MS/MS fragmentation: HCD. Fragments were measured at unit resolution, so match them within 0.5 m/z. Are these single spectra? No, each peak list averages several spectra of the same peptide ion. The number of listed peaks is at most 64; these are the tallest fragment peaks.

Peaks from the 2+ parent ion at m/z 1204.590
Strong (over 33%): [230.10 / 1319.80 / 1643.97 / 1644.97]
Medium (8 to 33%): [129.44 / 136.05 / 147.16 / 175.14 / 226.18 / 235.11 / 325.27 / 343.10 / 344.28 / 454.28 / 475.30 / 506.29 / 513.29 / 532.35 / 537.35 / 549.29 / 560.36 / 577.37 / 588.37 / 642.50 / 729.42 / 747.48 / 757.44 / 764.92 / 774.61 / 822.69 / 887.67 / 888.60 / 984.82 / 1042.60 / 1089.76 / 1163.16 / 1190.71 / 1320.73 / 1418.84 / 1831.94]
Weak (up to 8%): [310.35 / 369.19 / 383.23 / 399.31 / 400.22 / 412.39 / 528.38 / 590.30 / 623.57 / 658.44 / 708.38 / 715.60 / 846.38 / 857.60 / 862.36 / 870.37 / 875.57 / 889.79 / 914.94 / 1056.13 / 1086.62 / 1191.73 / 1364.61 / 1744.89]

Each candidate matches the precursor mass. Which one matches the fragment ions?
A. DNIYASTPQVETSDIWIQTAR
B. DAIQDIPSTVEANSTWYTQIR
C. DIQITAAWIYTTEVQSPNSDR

Answer: A
Ion types: b and y; matched: 19 for A, 1 for B and 3 for C.

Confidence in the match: 99%
Explained peaks: 136.05 [immonium Y], 175.14 [y1], 230.10 [b2], 325.27 [b3-H2O], 343.10 [b3], 475.30 [y4], 506.29 [b4], 549.29 [a5], 560.36 [b5-NH3], 577.37 [b5], 588.37 [y5], 747.48 [b7-H2O], 757.44 [y6-NH3], 774.61 [y6], 822.69 [y14 2+], 862.36 [b8], 887.67 [y7], 888.60 [y7 M+1], 1089.76 [y9 or b10], 1190.71 [y10], 1191.73 [y10 M+1], 1319.80 [y11], 1320.73 [y11 M+1], 1418.84 [y12], 1643.97 [y14], 1644.97 [y14 M+1], 1744.89 [y15], 1831.94 [y16]